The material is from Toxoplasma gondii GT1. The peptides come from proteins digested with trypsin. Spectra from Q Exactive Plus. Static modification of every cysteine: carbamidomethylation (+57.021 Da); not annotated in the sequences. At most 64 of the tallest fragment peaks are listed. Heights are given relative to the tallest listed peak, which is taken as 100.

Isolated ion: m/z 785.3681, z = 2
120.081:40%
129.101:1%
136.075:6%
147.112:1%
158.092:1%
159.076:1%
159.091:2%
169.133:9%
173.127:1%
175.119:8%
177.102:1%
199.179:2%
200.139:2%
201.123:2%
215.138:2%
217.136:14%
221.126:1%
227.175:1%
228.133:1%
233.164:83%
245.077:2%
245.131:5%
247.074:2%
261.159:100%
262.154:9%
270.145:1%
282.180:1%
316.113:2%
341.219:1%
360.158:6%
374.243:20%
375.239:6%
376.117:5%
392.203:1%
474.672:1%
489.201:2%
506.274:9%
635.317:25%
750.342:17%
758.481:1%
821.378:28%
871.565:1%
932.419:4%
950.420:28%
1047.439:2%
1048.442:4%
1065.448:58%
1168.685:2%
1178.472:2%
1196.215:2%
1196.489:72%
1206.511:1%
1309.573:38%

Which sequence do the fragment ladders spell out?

Precursor m/z = 785.3681, charge = 2+, neutral mass = 1568.722 Da.

y ions read from the C-terminal end; the starting point is water plus a proton (19.018):
y1 175.119: +156.101 = R
y2 262.154: +87.035 = S
y4 506.274: +244.120 = a gap, perhaps F + P, or L/I + M
y5 635.317: +129.043 = E
y6 750.342: +115.025 = D
y7 821.378: +71.036 = A
y8 950.420: +129.042 = E
y9 1065.448: +115.028 = D
y10 1196.489: +131.041 = M
y11 1309.573: +113.084 = L/I
From the end of the y ladder to the whole peptide (MH+): 260.16 = a gap, perhaps F + L/I

b-ion series, N-terminus onward, starting at 1.007 (a proton):
b2 261.159: +260.152 = a gap, perhaps F + L/I
b3 374.243: +113.084 = L/I

These singly charged ions give only part of the sequence: [260.152]LMDEADE[244.120]SR. L stands for leucine or isoleucine, which have the same mass.

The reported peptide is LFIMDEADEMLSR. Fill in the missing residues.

LF weighs 260.152, for the gap of 260.152.
ML weighs 244.125, for the gap of 244.120.
Calculated mass 1568.721 Da; observed 1568.722 Da.

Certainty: secure
Peaks accounted for: F immonium = 120.081; y1-NH3 = 158.092; LS-CO internal = 173.127; y1 = 175.119; LS internal = 201.123; IM-CO internal = 217.136; a2 = 233.164; DE internal = 245.077; IM internal = 245.131; MD internal = 247.074; b2 = 261.159; y2 = 262.154; DEA internal = 316.113; IMD internal = 360.158; b3 = 374.243; MDE internal = 376.117; FIM internal = 392.203; IMDE internal = 489.201; y4 = 506.274; y5 = 635.317; y6 = 750.342; y7 = 821.378; y8-H2O = 932.419; y8 = 950.420; y9-H2O = 1047.439; y9 = 1065.448; y10-H2O = 1178.472; y10 = 1196.489; y11 = 1309.573